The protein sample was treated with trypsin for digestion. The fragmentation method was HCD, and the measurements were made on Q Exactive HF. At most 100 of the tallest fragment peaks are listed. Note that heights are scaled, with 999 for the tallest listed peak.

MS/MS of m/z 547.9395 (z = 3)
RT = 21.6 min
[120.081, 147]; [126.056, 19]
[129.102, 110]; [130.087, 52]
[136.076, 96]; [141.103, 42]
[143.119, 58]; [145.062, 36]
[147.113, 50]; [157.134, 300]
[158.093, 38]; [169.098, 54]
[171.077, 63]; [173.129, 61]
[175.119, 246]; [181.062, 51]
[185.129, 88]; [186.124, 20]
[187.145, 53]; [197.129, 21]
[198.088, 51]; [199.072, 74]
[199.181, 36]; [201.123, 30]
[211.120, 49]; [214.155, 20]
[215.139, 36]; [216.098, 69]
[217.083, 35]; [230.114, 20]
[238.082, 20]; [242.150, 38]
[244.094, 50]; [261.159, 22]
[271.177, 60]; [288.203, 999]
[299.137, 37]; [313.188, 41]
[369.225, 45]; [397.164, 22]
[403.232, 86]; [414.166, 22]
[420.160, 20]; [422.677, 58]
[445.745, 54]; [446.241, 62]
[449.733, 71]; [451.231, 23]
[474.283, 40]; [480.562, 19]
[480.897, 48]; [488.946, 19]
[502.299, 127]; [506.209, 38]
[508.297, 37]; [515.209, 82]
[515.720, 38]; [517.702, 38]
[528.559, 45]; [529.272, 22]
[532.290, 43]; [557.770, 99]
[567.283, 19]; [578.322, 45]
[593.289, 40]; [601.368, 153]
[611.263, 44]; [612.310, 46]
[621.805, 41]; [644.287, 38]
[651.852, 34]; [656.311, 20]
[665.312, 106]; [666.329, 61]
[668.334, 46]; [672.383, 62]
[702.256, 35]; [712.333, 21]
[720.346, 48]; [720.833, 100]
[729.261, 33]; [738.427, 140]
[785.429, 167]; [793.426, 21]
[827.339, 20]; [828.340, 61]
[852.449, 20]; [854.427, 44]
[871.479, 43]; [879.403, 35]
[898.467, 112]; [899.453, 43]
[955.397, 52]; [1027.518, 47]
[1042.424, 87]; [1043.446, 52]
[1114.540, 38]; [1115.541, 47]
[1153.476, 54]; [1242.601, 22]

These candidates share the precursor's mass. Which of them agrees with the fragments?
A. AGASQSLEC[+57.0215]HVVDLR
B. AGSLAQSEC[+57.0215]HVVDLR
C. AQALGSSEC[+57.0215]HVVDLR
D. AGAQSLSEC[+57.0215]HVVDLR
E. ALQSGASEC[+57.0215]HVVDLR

Answer E: ALQSGASEC[+57.0215]HVVDLR. Ion matches (b and y): 9 for A, 14 for B, 11 for C, 11 for D and 16 for E.

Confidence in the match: secure
Assigned peaks: 288.203 y2, 157.134 a2, 175.119 y1, 601.368 y5, 738.427 y6, 502.299 y4, 898.467 y7, 665.312 y12^2, 720.833 y13-17^2, 557.770 y9^2, 185.129 b2, 403.232 y3, 199.072 internal SE-18, 449.733 y7^2, 216.098 internal QS, 271.177 y2-17, 198.088 internal QS-18, 720.346 y13-18^2, 1115.541 y9+i, 313.188 b3, 621.805 y11^2, 593.289 y10^2, 1114.540 y9, 158.093 y1-17, 242.150 internal LQ, 145.062 internal SG, 217.083 internal SE, 451.231 internal HVVD, 1242.601 y11, 397.164 internal C[+57.0215]HV, 656.311 y12-18^2, 214.155 internal LQ-28